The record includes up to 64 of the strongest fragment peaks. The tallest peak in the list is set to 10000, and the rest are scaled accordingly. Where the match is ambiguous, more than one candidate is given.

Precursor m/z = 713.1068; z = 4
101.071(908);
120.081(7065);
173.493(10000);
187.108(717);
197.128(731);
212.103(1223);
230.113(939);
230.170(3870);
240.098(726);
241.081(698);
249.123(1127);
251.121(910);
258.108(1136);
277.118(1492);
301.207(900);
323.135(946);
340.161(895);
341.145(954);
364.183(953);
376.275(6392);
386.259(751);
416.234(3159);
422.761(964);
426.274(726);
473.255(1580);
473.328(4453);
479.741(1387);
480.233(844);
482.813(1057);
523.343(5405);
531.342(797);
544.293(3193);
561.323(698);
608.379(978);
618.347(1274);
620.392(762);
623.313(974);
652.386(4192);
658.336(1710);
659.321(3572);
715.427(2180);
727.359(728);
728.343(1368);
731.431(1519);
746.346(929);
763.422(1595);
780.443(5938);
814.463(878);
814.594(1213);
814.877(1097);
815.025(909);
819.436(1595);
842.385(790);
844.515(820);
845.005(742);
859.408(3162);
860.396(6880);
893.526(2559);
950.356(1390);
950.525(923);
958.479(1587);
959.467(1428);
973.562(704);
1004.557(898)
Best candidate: (+229.16)-ADGANSNVFSMFEQTQIQEFK(+229.16) (confidence 99%)
Precursor error: -4.4 ppm
Share of listed intensity explained: 52%
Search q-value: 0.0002
From protein: MYL2 (MYL2, Q8MHY0)
Taxon: Sus scrofa
Neutral mass: 2848.398 Da
Fragment assignments: {"101.071": "Q immonium", "120.081": "F immonium", "212.103": "int(QT-H2O)", "230.113": "int(QT)", "230.170": "intact tag", "240.098": "int(EQ-H2O)", "249.123": "int(FE-CO)", "258.108": "int(EQ)", "277.118": "int(FE)", "301.207": "b1", "376.275": "y1", "416.234": "b2", "473.255": "b3", "523.343": "y2", "544.293": "b4", "652.386": "y3", "658.336": "b5", "727.359": "b6-H2O", "728.343": "b6-NH3", "763.422": "y4-NH3", "780.443": "y4", "842.385": "b7-NH3", "859.408": "b7", "893.526": "y5", "958.479": "b8", "1004.557": "y6-NH3"}

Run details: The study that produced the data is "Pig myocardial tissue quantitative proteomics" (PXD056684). The sample comes from Sus scrofa domesticus. Sample conditions: strain: Large White; material: myocardial tissue. Proteolysis was carried out with trypsin. Instrument used: Orbitrap Fusion. Fragmentation used: HCD.